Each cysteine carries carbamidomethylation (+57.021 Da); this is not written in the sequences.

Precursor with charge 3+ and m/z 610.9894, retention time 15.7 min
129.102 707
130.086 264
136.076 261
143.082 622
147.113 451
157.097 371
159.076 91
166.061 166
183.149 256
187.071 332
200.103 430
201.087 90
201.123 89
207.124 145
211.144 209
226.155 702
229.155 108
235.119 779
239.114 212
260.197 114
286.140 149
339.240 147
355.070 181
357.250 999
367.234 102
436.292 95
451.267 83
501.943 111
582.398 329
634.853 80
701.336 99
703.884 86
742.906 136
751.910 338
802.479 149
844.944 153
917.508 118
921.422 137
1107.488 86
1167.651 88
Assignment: (+43.01)-VGEPHTHLDGYPKPLK, probability 85%
PTMs: carbamylation on the N-terminus; Matched intensity: 84%; Backbone bonds with an ion: 11 of 15; Precursor neutral mass: 1829.946 Da
What each peak is:
129.102 707 y1-H2O
130.086 264 y1-NH3
136.076 261 imm. Y
143.082 622 b1
147.113 451 y1
157.097 371 unassigned
159.076 91 int(GE-CO)
166.061 166 unassigned
183.149 256 int(PL-CO)
187.071 332 int(GE)
200.103 430 b2
201.087 90 unassigned
201.123 89 unassigned
207.124 145 int(PH-CO)
211.144 209 int(PL)
226.155 702 int(PK)
229.155 108 unassigned
235.119 779 int(PH)
239.114 212 int(HT)
260.197 114 y2
286.140 149 int(LDG)
339.240 147 y3-H2O
355.070 181 unassigned
357.250 999 y3
367.234 102 unassigned
436.292 95 int(PKPL)
451.267 83 unassigned
501.943 111 unassigned
582.398 329 y5
634.853 80 y11(2+)
701.336 99 int(PHTHLD)
703.884 86 unassigned
742.906 136 y13-H2O(2+)
751.910 338 y13(2+)
802.479 149 y7
844.944 153 y15(2+)
917.508 118 y8
921.422 137 unassigned
1107.488 86 unassigned
1167.651 88 y10

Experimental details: Proteins were subjected to digestion with trypsin. Setup: Q Exactive, HCD.